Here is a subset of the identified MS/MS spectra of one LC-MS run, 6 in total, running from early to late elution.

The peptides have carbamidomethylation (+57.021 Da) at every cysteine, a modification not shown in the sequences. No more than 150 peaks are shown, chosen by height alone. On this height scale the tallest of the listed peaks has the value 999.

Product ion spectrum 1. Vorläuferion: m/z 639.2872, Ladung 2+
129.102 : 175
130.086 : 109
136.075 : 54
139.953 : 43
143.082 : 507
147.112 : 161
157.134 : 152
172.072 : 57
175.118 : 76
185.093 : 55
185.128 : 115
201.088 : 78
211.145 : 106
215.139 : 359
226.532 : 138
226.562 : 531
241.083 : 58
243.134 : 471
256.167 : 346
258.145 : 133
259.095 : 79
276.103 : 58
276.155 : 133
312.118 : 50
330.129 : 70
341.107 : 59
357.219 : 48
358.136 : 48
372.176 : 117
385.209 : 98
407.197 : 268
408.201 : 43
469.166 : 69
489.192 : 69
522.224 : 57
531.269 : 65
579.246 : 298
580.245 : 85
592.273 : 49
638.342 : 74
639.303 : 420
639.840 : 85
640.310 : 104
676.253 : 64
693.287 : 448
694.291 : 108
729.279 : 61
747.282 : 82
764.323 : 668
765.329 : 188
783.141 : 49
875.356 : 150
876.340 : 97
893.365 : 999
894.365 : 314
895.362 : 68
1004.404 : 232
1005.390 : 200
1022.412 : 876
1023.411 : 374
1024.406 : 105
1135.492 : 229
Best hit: AALEEANGDMEK
Assignment confidence: firm, 99%
Modified residues: none | Calculated mass: 1276.5605 Da | Precursor mass error: -0.5 ppm | Bond coverage: 10 of 11 | Protein: Elongation factor Ts (tsf, A0AAE5XDG2) | Species: Fervidobacterium changbaicum | Order taken from the database: none
Explained peaks: y8 (893.365) | y9 (1022.412) | y7 (764.323) | b2 (143.082) | LE internal (243.134) | y6 (693.287) | y9 M+1 (1023.411) | LE-CO internal (215.139) | b3 (256.167) | y8 M+1 (894.365) | y5 (579.246) | y3 (407.197) | y9-H2O (1004.404) | y10 (1135.492) | y9-NH3 (1005.390) | y7 M+1 (765.329) | y1-H2O (129.102) | y1 (147.112) | AL-CO internal (157.134) | y8-H2O (875.356) | y2-H2O (258.145) | y2 (276.155) | LEE internal (372.176) | AL internal (185.128) | y1-NH3 (130.086) | y6 M+1 (694.291) | y9 M+2 (1024.406) | b4 (385.209) | y8-NH3 (876.340) | y5 M+1 (580.245) | EE internal (259.095) | EA internal (201.088) | EEA internal (330.129) | y8 M+2 (895.362) | y6-NH3 (676.253) | EE-H2O internal (241.083) | NG internal (172.072) | y4 (522.224) | EEA-H2O internal (312.118) | ANGD internal (358.136) | y3 M+1 (408.201)

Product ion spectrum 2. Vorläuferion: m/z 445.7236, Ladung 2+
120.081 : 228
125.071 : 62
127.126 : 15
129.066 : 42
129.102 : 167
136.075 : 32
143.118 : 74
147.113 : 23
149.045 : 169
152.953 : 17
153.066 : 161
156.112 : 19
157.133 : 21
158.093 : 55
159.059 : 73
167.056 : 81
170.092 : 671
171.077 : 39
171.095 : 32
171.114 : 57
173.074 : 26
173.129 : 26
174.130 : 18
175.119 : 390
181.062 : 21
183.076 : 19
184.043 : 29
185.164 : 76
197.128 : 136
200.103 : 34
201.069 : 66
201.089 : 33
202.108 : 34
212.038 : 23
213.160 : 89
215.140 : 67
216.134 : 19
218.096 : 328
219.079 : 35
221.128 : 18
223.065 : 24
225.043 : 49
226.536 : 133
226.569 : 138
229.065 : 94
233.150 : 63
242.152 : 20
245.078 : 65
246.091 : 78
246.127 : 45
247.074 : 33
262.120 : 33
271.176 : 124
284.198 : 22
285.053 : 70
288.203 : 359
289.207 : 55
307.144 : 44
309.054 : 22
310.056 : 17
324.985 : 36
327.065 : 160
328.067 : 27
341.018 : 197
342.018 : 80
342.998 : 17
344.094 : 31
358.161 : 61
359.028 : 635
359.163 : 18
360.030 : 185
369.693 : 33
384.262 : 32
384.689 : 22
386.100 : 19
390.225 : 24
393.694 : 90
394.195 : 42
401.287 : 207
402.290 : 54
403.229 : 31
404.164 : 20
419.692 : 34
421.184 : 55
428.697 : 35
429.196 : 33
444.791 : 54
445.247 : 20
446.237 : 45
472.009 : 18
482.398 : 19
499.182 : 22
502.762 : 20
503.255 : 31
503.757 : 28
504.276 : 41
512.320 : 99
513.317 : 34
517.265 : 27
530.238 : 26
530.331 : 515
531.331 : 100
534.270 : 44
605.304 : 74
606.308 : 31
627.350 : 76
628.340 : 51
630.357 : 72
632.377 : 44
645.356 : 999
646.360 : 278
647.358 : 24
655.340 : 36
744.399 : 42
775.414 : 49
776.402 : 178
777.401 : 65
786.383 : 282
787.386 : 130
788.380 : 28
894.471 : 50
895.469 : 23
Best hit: NMDEILR
Assignment confidence: firm, 99%
Modified residues: none | Calculated mass: 889.4328 Da | Precursor mass error: -0.1 ppm | Bond coverage: 6 of 6 | Protein: Peroxiredoxin (CBS1_06530, A0AAE5XBZ0) | Species: Fervidobacterium changbaicum | Order taken from the database: none
Explained peaks: y5 (645.356) | y4 (530.331) | y1 (175.119) | y2 (288.203) | a2 (218.096) | y5 M+1 (646.360) | y3 (401.287) | y6 (776.402) | y2-NH3 (271.176) | y4 M+1 (531.331) | y4-H2O (512.320) | b2-NH3 (229.065) | b2 (246.091) | y5-H2O (627.350) | y6 M+1 (777.401) | DEI internal (358.161) | y1-NH3 (158.093) | y2 M+1 (289.207) | y3 M+1 (402.290) | y3-NH3 (384.262) | b3-NH3 (344.094) | y5 M+2 (647.358) | DEI internal M+1 (359.163)
Probable second peptide in the scan: LGLALNCK, 2+, precursor 444.75. Ions: y1 (147.113) | b2 (171.114) | b3 (284.198) | y2 (307.144) | y3 (421.184) | y4 (534.270) | y5 (605.304) | y7 (775.414)

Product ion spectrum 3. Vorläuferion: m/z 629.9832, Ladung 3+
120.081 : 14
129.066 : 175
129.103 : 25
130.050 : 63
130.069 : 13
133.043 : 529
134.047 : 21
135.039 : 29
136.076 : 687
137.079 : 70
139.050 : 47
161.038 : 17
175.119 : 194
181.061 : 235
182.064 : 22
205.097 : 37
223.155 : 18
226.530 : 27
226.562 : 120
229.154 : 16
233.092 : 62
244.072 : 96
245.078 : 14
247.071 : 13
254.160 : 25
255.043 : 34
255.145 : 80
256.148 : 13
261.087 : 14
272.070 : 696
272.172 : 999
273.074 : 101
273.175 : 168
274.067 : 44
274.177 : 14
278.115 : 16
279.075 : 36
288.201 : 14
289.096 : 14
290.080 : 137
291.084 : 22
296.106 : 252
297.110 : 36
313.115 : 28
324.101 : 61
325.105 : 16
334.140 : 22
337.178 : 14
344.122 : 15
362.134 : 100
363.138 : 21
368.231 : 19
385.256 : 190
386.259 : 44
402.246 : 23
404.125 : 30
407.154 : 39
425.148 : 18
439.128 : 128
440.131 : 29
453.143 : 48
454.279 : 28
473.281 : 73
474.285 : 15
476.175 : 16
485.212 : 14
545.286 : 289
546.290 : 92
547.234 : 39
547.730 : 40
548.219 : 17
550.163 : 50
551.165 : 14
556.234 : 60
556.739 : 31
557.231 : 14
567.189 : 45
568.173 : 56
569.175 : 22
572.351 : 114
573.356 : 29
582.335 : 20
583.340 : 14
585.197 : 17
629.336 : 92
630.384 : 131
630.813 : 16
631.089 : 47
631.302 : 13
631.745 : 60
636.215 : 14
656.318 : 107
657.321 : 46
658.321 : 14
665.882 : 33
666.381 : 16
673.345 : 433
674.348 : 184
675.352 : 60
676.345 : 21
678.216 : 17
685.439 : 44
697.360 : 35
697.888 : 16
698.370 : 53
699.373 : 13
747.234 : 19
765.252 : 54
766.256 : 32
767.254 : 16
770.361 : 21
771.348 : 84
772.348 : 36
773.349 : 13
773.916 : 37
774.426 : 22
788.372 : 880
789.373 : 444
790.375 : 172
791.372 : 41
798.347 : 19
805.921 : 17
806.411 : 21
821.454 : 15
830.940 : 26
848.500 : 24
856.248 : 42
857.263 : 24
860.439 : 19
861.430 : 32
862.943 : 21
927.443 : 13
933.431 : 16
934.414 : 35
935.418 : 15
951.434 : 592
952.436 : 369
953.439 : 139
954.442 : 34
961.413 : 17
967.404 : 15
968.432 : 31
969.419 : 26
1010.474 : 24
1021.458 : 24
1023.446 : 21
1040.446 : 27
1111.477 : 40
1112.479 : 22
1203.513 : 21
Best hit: YNTDM(ox)RTAAYIVAINR
Assignment confidence: firm, 99%
Modified residues: oxidation on M5 | Calculated mass: 1886.9309 Da | Precursor mass error: -1.6 ppm | Bond coverage: 10 of 15 | Protein: Glutamate dehydrogenase (CBS1_04315, A0ABX5QRC7) | Species: Fervidobacterium changbaicum | Order taken from the database: T3-D4, M5-A8, I14-N15
Explained peaks: Y immonium (136.076) | y1 (175.119) | y5 (572.351) | b3-NH3 (362.134) | y4 (473.281) | Y immonium M+1 (137.079) | y6 (685.439) | y12-CH4SO++ (665.882) | y5 M+1 (573.356) | b9 (1040.446) | b8 (969.419) | y15-CH4SO++ (830.940) | y7 (848.500) | y3 (402.246) | b3-NH3 M+1 (363.138) | b10 (1203.513) | y15++ (862.943) | y14++ (805.921) | b4-H2O (476.175) | y12-CH4SO++ M+1 (666.381) | y12++ (697.888) | b2 (278.115) | y4 M+1 (474.285) | b8++ (485.212) | b2-NH3 (261.087)

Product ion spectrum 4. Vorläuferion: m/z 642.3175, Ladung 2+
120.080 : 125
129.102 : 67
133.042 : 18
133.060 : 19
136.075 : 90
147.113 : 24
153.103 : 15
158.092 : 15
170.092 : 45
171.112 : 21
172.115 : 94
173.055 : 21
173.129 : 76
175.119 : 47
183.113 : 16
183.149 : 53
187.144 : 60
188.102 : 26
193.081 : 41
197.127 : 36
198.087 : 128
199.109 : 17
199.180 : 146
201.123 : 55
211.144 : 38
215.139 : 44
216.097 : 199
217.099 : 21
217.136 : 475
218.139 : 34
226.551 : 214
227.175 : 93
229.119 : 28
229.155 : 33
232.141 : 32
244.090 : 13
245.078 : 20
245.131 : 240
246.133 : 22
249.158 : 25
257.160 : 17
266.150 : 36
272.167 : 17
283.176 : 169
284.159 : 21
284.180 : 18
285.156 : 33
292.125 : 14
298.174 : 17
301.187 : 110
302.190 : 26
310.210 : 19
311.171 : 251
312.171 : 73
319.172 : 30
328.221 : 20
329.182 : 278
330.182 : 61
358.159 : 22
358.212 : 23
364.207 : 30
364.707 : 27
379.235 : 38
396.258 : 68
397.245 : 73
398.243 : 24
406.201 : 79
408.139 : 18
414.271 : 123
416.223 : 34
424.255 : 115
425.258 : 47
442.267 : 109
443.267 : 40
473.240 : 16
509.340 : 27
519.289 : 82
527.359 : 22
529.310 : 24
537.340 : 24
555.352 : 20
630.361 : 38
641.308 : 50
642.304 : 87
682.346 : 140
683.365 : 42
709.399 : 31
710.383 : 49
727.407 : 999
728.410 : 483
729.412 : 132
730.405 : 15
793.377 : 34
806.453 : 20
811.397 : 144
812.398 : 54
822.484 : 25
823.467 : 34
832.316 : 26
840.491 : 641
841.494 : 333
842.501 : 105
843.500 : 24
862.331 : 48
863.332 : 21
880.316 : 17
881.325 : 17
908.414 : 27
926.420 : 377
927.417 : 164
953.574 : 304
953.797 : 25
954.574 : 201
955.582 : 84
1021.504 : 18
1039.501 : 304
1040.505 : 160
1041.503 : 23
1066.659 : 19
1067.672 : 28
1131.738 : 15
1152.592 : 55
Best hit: MLIDEYLSSGR
Assignment confidence: firm, 99%
Modified residues: none | Calculated mass: 1282.6227 Da | Precursor mass error: -1.8 ppm | Bond coverage: 10 of 10 | Protein: Phospho-sugar mutase (CBS1_09450, A0AAE5XD35) | Species: Fervidobacterium changbaicum | Order taken from the database: none
Explained peaks: a2 (217.136) | y8 (926.420) | y9 (1039.501) | b2 (245.131) | y8 M+1 (927.417) | y9 M+1 (1040.505) | y7 (811.397) | y6 (682.346) | Y immonium (136.075) | y5 (519.289) | y4 (406.201) | y10 (1152.592) | y7 M+1 (812.398) | y1 (175.119) | a2 M+1 (218.139) | y7-H2O (793.377) | y2 (232.141) | y3 (319.172) | y8-H2O (908.414) | y9 M+2 (1041.503) | b3 (358.212) | IDE internal (358.159) | b2 M+1 (246.133) | y9-H2O (1021.504) | DEY internal (408.139) | b4 (473.240) | y1-NH3 (158.092)
Probable second peptide in the scan: GGTLILPTLSGPR, 2+, precursor 641.38. Ions: b3 (216.097) | b4 (329.182) | y4 (416.223) | b5 (442.267) | y5 (529.310) | b6 (555.352) | y6 (630.361) | y7 (727.407) | y8 (840.491) | y9 (953.574) | y10 (1066.659)

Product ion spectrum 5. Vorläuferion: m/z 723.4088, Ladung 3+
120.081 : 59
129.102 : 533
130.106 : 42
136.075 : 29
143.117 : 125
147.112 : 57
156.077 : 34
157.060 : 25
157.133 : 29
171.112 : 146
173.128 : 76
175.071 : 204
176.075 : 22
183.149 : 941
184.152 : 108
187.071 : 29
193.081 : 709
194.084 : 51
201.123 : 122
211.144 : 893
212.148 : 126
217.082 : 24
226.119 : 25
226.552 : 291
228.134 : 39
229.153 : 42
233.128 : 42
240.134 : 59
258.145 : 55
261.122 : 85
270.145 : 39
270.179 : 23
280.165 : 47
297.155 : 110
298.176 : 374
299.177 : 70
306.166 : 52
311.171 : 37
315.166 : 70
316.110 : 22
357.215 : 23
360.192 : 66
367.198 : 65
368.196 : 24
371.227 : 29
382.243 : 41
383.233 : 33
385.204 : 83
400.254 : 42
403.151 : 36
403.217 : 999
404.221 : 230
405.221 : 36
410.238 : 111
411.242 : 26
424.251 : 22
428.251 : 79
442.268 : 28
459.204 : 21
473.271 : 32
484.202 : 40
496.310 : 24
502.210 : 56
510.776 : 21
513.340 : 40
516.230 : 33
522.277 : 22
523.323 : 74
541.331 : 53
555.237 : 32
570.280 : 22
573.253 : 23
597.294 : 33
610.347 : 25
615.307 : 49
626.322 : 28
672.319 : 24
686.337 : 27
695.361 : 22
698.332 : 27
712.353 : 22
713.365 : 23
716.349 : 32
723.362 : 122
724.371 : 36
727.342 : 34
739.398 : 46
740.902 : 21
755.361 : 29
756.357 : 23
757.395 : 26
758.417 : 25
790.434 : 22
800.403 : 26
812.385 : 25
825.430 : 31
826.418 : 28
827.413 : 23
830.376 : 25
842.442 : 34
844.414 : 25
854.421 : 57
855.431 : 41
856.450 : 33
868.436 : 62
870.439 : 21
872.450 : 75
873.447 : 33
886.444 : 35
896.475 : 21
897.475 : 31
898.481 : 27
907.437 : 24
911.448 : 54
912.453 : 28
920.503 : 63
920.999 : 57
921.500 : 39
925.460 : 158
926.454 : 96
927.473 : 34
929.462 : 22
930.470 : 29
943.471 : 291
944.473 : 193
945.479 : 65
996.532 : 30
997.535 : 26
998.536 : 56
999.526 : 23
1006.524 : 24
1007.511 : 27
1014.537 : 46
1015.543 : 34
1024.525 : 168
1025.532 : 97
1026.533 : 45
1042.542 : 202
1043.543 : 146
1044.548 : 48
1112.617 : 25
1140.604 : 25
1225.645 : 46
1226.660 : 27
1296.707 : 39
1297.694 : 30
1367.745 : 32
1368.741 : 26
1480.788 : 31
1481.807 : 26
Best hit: SLKPYVLAANLTNKFDFVK
Assignment confidence: good, 90%
Modified residues: none | Calculated mass: 2167.2041 Da | Precursor mass error: +0.2 ppm | Bond coverage: 10 of 18 | Protein: LysM peptidoglycan-binding domain-containing protein (CBS1_02480, A0ABX5QQW4) | Species: Fervidobacterium changbaicum | Order taken from the database: S1-L2, P4-Y5, N10-L11, N13-V18
Explained peaks: y1-H2O (129.102) | b2 (201.123) | b8-NH3++ (428.251) | a2 (173.128) | y16++ (920.503) | F immonium (120.081) | y16++ M+1 (920.999) | y1 (147.112) | y8 (998.536) | y10 (1225.645) | y1-H2O M+1 (130.106) | y2-NH3 (229.153) | y11 (1296.707) | y16++ M+2 (921.500) | y12 (1367.745) | y13 (1480.788) | y7 (897.475) | Y immonium (136.075) | y7 M+1 (898.481) | y12 M+1 (1368.741) | y14++ (790.434) | y13++ (740.902)

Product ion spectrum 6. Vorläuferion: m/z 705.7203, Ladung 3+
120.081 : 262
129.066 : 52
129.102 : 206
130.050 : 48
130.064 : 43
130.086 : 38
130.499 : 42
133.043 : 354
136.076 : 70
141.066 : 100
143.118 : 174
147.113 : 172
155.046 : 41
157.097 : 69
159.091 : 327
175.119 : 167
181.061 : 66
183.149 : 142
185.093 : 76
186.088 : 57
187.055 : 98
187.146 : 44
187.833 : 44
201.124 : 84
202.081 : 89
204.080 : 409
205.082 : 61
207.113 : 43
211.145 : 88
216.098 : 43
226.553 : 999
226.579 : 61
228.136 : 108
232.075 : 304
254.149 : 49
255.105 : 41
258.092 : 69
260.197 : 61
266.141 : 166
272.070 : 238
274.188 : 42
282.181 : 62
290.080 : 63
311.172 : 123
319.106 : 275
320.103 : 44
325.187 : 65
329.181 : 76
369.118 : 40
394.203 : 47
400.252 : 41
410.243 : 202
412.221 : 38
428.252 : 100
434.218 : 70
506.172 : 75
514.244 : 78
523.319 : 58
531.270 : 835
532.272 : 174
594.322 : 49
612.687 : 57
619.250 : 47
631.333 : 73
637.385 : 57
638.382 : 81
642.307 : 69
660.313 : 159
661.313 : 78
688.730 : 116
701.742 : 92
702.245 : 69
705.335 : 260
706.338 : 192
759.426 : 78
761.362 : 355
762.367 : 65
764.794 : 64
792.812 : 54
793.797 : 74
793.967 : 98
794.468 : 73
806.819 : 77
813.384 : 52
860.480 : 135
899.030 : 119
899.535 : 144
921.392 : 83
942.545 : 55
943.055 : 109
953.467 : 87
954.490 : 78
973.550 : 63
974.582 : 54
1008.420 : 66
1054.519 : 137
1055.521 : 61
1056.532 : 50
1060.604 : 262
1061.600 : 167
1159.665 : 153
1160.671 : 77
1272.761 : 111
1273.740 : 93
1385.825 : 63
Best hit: CASPINSLLVSITKDQQIK
Assignment confidence: firm, 99%
Modified residues: only the fixed ones | Calculated mass: 2114.1405 Da | Precursor mass error: -0.7 ppm | Bond coverage: 13 of 18 | Protein: Flavodoxin (CBS1_09955, A0AAE5XCB7) | Species: Fervidobacterium changbaicum | Order taken from the database: C1-A2, P4-I5, N6-S7, D15-Q17
Explained peaks: a2 (204.080) | a1 (133.043) | b2 (232.075) | b3 (319.106) | y9 (1060.604) | y1-H2O (129.102) | y1 (147.113) | y9 M+1 (1061.600) | y10 (1159.665) | y16++ M+1 (899.535) | y7 (860.480) | y16++ (899.030) | y11 (1272.761) | INSL internal (428.252) | y14++ (793.967) | PINSLL internal (638.382) | y6 (759.426) | y10 M+1 (1160.671) | y5 (631.333) | y14++ M+1 (794.468) | PIN internal (325.187) | y8 (973.550) | y12 (1385.825) | a2 M+1 (205.082) | y2 (260.197) | y17++ (942.545) | SPIN internal (412.221) | y1-NH3 (130.086)

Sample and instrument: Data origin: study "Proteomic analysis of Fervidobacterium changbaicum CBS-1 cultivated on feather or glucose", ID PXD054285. Biological source: Fervidobacterium changbaicum. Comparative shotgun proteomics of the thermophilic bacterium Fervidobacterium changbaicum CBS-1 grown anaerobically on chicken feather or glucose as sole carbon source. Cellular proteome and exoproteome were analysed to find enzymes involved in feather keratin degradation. Conditions of this sample: strain: CBS-1; genome: CP026721. The proteins underwent trypsin digestion. Acquired on Orbitrap Exploris 480.